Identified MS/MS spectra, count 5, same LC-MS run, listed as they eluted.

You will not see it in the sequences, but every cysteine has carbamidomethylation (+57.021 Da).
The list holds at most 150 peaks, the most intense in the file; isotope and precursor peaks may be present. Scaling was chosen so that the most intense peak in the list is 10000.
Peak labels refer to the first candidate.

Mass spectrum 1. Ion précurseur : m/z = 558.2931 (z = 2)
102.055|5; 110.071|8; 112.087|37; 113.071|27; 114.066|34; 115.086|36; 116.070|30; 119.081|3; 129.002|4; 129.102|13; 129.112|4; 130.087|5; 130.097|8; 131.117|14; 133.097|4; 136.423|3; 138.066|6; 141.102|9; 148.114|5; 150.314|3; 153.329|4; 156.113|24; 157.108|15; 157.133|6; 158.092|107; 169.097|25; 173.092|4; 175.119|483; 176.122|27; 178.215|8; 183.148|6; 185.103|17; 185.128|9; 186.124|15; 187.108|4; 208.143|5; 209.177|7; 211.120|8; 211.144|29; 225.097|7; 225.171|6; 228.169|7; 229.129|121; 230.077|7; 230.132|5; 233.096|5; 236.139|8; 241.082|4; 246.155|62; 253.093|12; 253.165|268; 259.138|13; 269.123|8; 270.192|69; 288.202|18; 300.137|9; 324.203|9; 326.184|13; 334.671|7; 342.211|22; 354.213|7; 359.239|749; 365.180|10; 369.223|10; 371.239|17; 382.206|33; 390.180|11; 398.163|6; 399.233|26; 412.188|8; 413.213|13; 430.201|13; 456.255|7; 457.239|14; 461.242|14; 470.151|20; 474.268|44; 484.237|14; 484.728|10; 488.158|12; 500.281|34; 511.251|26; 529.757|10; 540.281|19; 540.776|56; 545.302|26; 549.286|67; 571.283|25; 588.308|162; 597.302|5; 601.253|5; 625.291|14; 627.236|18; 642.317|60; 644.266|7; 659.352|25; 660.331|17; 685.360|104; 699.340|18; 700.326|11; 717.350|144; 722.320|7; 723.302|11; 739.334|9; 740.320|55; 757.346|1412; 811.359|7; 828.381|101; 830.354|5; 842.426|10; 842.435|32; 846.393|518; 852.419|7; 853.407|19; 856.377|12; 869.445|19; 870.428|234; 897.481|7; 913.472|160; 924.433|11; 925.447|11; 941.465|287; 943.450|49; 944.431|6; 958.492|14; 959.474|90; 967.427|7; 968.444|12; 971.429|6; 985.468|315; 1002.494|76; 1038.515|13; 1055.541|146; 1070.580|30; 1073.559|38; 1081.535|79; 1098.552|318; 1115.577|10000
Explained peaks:
  175.119 y1 +R
  246.155 y2 +A
  359.239 y3 +I
  474.268 y4 +D
  588.308 y5 +N
  717.350 y6 +E
  846.393 y7 +E
  1002.494 y8 +R
  270.192 b2 +LR
  399.233 b3 +E
  642.317 b5 +EN
  757.346 b6 +D
  870.428 b7 +I
  941.465 b8 +A
  157.108 y1-H2O
  158.092 y1-NH3
  229.129 y2-NH3
  342.211 y3-NH3
  456.255 y4-H2O
  457.239 y4-NH3
  571.283 y5-NH3
  699.340 y6-H2O
  700.326 y6-NH3
  828.381 y7-H2O
  985.468 y8-NH3
  253.165 b2-NH3
  382.206 b3-NH3
  511.251 b4-NH3
  625.291 b5-NH3
  739.334 b6-H2O
  740.320 b6-NH3
  852.419 b7-H2O
  853.407 b7-NH3
  924.433 b8-NH3
  371.239 a3
  842.435 a7
  913.472 a8
  549.286 prec-H2O^2
  1115.577 prec
  488.158 int. EEND
  102.055 imm E
  112.087 imm R-NH3
  129.112 imm R
  176.122 y1 isotope
  230.132 y2-NH3 isotope
Candidate sequences: {"LREENDIAR": "very high"}

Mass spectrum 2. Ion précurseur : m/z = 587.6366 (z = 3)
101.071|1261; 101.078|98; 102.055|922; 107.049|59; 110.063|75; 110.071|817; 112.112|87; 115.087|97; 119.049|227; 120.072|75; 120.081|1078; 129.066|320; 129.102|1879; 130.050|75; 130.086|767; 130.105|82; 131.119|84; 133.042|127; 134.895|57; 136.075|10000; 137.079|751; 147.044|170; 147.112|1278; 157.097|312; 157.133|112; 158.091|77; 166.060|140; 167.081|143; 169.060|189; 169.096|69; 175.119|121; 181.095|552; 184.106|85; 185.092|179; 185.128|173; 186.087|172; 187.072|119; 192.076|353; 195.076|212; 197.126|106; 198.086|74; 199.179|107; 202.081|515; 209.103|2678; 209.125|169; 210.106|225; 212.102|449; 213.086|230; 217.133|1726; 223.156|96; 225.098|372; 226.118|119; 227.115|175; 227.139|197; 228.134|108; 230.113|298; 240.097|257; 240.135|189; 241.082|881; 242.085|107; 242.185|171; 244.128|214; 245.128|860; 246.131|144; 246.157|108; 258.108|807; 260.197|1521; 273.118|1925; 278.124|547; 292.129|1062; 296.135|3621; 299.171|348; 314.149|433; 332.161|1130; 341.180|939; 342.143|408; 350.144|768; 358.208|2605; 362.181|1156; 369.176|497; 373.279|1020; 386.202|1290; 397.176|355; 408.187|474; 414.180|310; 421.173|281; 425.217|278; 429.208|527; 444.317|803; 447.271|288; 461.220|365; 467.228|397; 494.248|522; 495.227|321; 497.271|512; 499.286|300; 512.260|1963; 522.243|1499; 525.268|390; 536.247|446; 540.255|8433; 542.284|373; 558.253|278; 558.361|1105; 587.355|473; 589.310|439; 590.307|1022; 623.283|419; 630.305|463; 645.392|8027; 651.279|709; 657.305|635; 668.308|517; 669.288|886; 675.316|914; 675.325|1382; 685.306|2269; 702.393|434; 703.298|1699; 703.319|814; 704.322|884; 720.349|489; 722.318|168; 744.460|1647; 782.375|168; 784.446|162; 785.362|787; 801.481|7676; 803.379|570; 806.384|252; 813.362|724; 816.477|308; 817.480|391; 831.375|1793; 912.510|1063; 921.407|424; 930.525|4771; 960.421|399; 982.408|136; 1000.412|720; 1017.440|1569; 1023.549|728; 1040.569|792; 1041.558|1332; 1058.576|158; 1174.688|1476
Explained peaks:
  147.112 y1 +K
  260.197 y2 +L
  373.279 y3 +L
  444.317 y4 +A
  558.361 y5 +N
  645.392 y6 +S
  744.460 y7 +V
  801.481 y8 +G
  930.525 y9 +E
  1058.576 y10 +Q
  209.103 b2 +AH
  296.135 b3 +S
  540.255 b5 +PF
  703.319 b6 +Y
  831.375 b7 +Q
  960.421 b8 +E
  1017.440 b9 +G
  129.102 y1-H2O
  130.086 y1-NH3
  242.185 y2-H2O
  912.510 y9-H2O
  1040.569 y10-H2O
  1041.558 y10-NH3
  278.124 b3-H2O
  522.243 b5-H2O
  685.306 b6-H2O
  813.362 b7-H2O
  1000.412 b9-NH3
  512.260 a5
  675.325 a6
  803.379 a7
  157.097 int. GV
  157.133 int. AL-CO
  158.091 int. NA-CO
  167.081 int. SP-H2O
  169.060 int. EG-H2O
  185.092 int. SP
  185.128 int. AL
  186.087 int. NA
  187.072 int. EG
  202.081 int. SN
  217.133 int. PF-CO
  225.098 int. HS
  226.118 int. GVS-H2O
  230.113 int. QE-CO
  240.097 int. QE-H2O
  244.128 int. GVS
  245.128 int. PF
  258.108 int. QE
  273.118 int. SNA
  292.129 int. YQ
  299.171 int. NAL
  314.149 int. SPF-H2O
  332.161 int. SPF
  386.202 int. SNAL
  421.173 int. YQE
  536.247 int. PFYQ
  722.318 int. PFYQEG
  101.071 imm Q
  102.055 imm E
  110.071 imm H
  120.081 imm F
  136.075 imm Y
  130.105 y1-H2O isotope
  137.079 imm Y isotope
  210.106 b2 isotope
  246.131 int. PF isotope
Candidate sequences: {"AHSPFYQEGVSNALLK": "very high"}

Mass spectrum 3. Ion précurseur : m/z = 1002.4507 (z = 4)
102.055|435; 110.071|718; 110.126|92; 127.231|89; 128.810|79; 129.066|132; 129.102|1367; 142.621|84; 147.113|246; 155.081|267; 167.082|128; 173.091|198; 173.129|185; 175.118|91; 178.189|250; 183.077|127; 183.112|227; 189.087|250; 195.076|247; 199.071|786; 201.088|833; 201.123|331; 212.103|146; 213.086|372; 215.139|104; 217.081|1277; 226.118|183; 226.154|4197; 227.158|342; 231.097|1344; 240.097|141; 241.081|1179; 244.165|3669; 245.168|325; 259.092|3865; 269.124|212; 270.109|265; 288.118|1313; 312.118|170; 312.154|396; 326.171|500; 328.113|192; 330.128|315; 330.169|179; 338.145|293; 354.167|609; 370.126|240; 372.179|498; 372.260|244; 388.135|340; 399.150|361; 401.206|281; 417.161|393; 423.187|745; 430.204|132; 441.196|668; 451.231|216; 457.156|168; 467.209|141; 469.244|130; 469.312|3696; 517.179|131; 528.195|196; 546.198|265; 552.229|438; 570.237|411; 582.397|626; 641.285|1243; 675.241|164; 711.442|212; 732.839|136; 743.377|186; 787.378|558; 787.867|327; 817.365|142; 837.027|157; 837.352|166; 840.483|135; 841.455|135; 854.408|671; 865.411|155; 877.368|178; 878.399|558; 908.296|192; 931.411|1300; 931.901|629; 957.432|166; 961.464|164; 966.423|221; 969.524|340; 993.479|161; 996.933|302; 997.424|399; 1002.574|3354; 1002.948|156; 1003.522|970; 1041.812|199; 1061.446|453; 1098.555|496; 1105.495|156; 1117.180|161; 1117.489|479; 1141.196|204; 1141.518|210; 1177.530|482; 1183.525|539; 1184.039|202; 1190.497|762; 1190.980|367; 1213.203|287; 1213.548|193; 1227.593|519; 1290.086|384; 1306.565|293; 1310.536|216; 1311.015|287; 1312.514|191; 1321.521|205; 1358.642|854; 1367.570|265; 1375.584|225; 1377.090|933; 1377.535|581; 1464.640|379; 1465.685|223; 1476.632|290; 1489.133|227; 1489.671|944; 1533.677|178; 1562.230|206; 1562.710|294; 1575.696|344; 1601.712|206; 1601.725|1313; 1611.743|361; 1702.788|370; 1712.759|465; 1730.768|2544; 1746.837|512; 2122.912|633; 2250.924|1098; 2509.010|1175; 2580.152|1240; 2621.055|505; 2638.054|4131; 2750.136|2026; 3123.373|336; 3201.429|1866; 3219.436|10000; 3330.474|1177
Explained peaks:
  147.113 y1 +K
  244.165 y2 +P
  372.260 y3 +K
  469.312 y4 +P
  582.397 y5 +I
  711.442 y6 +E
  840.483 y7 +E
  969.524 y8 +E
  1098.555 y9 +E
  1358.642 y11 +ME
  878.399 y14^2 +HEM
  957.432 y16^2 +SA
  1183.525 y20^2
  1290.086 y22^2 +GR
  3219.436 y30
  259.092 b2 +EE
  372.179 b3 +I
  129.102 y1-H2O
  226.154 y2-H2O
  1601.712 y13-NH3
  3201.429 y30-H2O
  1601.725 y30-NH3^2
  3330.474 y31-H2O
  241.081 b2-H2O
  354.167 b3-H2O
  441.196 b4-H2O
  570.237 b5-H2O
  1117.489 b23-H2O^2
  102.055 a1
  231.097 a2
  155.081 int. PG
  173.091 int. EA-CO
  173.129 int. IS-CO
  183.077 int. EA-H2O
  183.112 int. IS-H2O
  189.087 int. SE-CO
  199.071 int. SE-H2O
  201.088 int. EA
  201.123 int. IS
  212.103 int. PGG
  217.081 int. SE
  269.124 int. PGGG
  270.109 int. SEA-H2O
  288.118 int. SEA
  312.118 int. EAE-H2O
  330.128 int. EAE
  338.145 int. AHE
  370.126 int. EEE-H2O
  388.135 int. EEE
  417.161 int. SEAE
  517.179 int. EEEE
  110.071 imm H
  227.158 y2-H2O isotope
  245.168 y2 isotope
Candidate sequences: {"EEISEAEPGGGSLGDGRPPEESAHEMMEEEEEIPKPK": "high"}

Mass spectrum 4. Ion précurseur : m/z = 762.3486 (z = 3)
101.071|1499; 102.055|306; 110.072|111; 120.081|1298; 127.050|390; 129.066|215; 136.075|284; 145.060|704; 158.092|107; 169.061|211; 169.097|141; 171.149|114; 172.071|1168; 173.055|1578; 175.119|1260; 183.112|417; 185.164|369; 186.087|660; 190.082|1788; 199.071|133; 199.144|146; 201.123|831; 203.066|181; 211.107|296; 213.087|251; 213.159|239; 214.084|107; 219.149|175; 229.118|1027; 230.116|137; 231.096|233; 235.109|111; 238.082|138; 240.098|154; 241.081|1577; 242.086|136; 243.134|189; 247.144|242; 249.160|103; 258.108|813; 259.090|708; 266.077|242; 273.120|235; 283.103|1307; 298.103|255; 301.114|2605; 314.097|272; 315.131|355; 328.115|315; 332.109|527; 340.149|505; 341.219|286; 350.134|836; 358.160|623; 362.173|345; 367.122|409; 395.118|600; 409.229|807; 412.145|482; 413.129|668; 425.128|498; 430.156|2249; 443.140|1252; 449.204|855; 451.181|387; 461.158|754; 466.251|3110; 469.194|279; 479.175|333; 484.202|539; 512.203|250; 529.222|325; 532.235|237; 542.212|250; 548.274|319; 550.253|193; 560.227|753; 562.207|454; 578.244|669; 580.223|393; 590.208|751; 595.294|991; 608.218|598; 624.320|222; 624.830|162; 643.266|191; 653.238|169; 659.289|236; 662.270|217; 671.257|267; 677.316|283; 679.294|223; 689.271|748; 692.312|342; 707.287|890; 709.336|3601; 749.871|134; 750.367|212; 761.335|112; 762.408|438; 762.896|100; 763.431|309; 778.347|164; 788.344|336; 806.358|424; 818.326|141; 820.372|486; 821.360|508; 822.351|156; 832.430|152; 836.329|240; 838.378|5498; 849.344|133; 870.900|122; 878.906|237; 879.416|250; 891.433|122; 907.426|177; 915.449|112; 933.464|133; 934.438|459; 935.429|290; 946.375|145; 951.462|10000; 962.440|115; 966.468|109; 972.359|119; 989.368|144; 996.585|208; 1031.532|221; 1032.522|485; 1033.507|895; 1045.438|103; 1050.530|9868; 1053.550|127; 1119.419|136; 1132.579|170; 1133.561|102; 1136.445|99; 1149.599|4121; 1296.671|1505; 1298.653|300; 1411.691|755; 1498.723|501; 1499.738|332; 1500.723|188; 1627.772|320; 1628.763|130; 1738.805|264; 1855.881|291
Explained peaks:
  175.119 y1 +R
  409.229 y3 +PH
  466.251 y4 +G
  595.294 y5 +E
  709.336 y6 +N
  838.378 y7 +E
  951.462 y8 +L
  1050.530 y9 +V
  1149.599 y10 +V
  1296.671 y11 +F
  1411.691 y12 +D
  1498.723 y13 +S
  749.871 y13^2
  1627.772 y14 +E
  878.906 y15^2 +E
  1855.881 y16 +V
  173.055 b2 +DG
  301.114 b3 +Q
  430.156 b4 +E
  529.222 b5 +V
  989.368 b9
  1136.445 b10 +F
  158.092 y1-NH3
  692.312 y6-NH3
  820.372 y7-H2O
  821.360 y7-NH3
  934.438 y8-NH3
  1032.522 y9-H2O
  1033.507 y9-NH3
  1132.579 y10-NH3
  1738.805 y15-H2O
  283.103 b3-H2O
  412.145 b4-H2O
  413.129 b4-NH3
  512.203 b5-NH3
  1119.419 b10-NH3
  145.060 a2
  273.120 a3
  171.149 int. VV-CO
  185.164 int. VL-CO
  186.087 int. GQ
  199.144 int. VV
  201.123 int. EV-CO
  203.066 int. SD
  211.107 int. EV-H2O
  213.159 int. VL
  219.149 int. FV-CO
  229.118 int. EV
  231.096 int. EE-CO
  240.098 int. QE-H2O
  241.081 int. EE-H2O
  243.134 int. LE
  247.144 int. FV
  258.108 int. QE
  259.090 int. EE
  314.097 int. ESD-H2O
  315.131 int. GQE
  332.109 int. ESD
  340.149 int. EVE-H2O
  350.134 int. SDF
  358.160 int. EVE
  362.173 int. DFV
  449.204 int. SDFV
  479.175 int. ESDF
  101.071 imm Q
  102.055 imm E
  110.072 imm H
  120.081 imm F
  242.086 int. EE-H2O isotope
  750.367 y13^2 isotope
  1499.738 y13 isotope
  1628.763 y14 isotope
Candidate sequences: {"DGQEVEESDFVVLENEGPHR": "very high"}

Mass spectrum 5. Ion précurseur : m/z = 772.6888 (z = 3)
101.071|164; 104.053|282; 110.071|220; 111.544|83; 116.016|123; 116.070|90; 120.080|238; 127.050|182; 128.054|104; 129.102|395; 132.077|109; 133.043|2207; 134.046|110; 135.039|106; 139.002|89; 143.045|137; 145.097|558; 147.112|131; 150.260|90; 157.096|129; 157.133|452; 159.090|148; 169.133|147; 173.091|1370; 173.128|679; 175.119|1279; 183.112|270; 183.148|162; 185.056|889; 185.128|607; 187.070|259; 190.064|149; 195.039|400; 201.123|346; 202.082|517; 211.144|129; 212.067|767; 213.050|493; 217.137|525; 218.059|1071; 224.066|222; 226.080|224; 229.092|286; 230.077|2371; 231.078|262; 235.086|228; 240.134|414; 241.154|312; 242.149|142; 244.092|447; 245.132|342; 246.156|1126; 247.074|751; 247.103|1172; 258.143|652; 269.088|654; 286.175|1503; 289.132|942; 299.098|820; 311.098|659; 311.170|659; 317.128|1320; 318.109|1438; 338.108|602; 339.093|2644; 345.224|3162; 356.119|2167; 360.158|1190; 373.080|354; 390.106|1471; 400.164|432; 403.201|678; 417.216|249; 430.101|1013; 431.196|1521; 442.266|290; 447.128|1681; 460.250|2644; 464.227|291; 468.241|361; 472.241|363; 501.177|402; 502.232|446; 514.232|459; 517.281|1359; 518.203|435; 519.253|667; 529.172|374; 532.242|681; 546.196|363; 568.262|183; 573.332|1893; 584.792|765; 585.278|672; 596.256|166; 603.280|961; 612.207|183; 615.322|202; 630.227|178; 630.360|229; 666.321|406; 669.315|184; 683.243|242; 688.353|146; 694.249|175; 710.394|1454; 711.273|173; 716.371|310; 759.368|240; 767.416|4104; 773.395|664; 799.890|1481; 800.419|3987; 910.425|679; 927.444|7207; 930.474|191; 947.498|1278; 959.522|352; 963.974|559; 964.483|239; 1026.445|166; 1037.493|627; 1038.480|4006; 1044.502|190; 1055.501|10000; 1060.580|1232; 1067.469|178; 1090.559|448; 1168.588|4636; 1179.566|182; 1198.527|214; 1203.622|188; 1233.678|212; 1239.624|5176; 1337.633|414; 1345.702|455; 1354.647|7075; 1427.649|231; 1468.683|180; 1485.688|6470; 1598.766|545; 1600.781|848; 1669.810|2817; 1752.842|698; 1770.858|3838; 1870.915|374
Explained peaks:
  175.119 y1 +R
  246.156 y2 +A
  345.224 y3 +V
  460.250 y4 +D
  573.332 y5 +I
  710.394 y6 +H
  767.416 y7 +G
  927.444 y8 +C
  464.227 y8^2
  1055.501 y9 +Q
  1168.588 y10 +I
  584.792 y10^2
  1239.624 y11 +A
  1354.647 y12 +D
  1485.688 y13 +M
  1598.766 y14 +L
  799.890 y14^2
  1669.810 y15 +A
  1770.858 y16 +T
  963.974 y18^2 +GV
  230.077 b2 +DN
  390.106 b3 +C
  447.128 b4 +G
  546.196 b5 +V
  910.425 y8-NH3
  1037.493 y9-H2O
  1038.480 y9-NH3
  519.253 y9-H2O^2
  1337.633 y12-NH3
  669.315 y12-NH3^2
  1752.842 y16-H2O
  212.067 b2-H2O
  213.050 b2-NH3
  373.080 b3-NH3
  430.101 b4-NH3
  529.172 b5-NH3
  202.082 a2
  518.203 a5
  129.102 int. GV-CO
  145.097 int. TA-CO
  157.096 int. GV
  157.133 int. AL-CO
  173.091 int. TA
  173.128 int. VT-CO
  183.112 int. VT-H2O
  185.128 int. AL
  187.070 int. DA
  190.064 int. CG-CO
  201.123 int. VT
  217.137 int. LM-CO
  218.059 int. CG
  240.134 int. GVT-H2O
  242.149 int. IQ
  245.132 int. LM
  247.074 int. MD
  258.143 int. GVT
  286.175 int. TAL
  317.128 int. CGV
  318.109 int. MDA
  360.158 int. LMD
  417.216 int. TALM
  431.196 int. ALMD
  101.071 imm Q
  104.053 imm M
  110.071 imm H
  133.043 imm C(cam)
  134.046 imm C(cam) isotope
  231.078 b2 isotope
  964.483 y18^2 isotope
Candidate sequences: {"DNCGVTALMDAIQCGHIDVAR": "very high"}

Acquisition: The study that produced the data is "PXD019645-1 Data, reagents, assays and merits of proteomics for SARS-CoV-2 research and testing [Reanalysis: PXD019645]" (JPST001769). The proteins underwent trypsin digestion. MS/MS acquired on Orbitrap Fusion Lumos.